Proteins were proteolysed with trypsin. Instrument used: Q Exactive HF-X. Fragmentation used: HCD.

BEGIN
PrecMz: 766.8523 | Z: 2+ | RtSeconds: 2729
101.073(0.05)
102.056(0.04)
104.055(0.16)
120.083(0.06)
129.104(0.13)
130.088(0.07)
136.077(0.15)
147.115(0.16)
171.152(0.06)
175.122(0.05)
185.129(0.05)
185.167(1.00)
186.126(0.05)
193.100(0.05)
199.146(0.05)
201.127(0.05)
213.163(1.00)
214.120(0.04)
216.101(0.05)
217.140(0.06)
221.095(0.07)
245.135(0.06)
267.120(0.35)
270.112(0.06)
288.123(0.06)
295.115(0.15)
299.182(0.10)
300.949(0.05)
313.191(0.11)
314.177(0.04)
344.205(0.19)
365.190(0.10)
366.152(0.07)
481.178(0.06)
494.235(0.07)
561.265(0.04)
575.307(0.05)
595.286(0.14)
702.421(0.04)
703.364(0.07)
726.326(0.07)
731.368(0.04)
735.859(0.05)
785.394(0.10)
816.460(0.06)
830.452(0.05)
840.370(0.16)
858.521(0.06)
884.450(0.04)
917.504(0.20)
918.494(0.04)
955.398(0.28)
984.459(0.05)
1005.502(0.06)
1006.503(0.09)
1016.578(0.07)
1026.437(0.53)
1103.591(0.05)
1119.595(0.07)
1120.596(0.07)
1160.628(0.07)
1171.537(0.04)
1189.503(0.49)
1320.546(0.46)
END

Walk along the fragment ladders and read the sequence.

Precursor m/z 766.8523 at 2+ works out to 1531.690 Da neutral mass.

The y series is read from the C-terminus and starts from water plus a proton (19.018):
y1 147.115: +128.097 = K
y3 365.190: +218.075 = a gap, perhaps A + M(+15.99), or M + S
y4 494.235: +129.045 = E
y5 595.286: +101.051 = T
y6 726.326: +131.040 = M
y7 840.370: +114.044 = N
y8 955.398: +115.028 = D
y9 1026.437: +71.039 = A
y10 1189.503: +163.066 = Y
y11 1320.546: +131.043 = M
Between the last y ion and the whole peptide (MH+): 212.15 = a gap, perhaps L/I + V

The b ladder begins at 1.007 (a proton) and is read from the N-terminus:
b2 213.163: +212.156 = a gap, perhaps L/I + V
b3 344.205: +131.042 = M

Putting the steps together: [gap 212.156]MYADNMTE[gap 218.075]K. This is not a full sequence.

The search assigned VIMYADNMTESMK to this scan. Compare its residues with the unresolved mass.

212.156 = VI (calculated 212.152)
218.075 = SM (calculated 218.073)
The peptide's calculated mass is 1531.672 Da.

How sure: firm, 99%
Peak identities: [(102.056, "imm(E)"), (104.055, "imm(M)"), (129.104, "y1-H2O+"), (130.088, "y1-NH3+"), (136.077, "imm(Y)"), (147.115, "y1+"), (185.167, "a2+"), (213.163, "b2+"), (217.140, "internal-IM-CO"), (245.135, "internal-IM"), (267.120, "internal-MY-CO"), (295.115, "internal-MY"), (344.205, "b3+"), (365.190, "y3+"), (366.152, "internal-MYA"), (481.178, "internal-MYAD"), (494.235, "y4+"), (595.286, "y5+"), (726.326, "y6+"), (840.370, "y7+"), (955.398, "y8+"), (1026.437, "y9+"), (1189.503, "y10+"), (1320.546, "y11+")]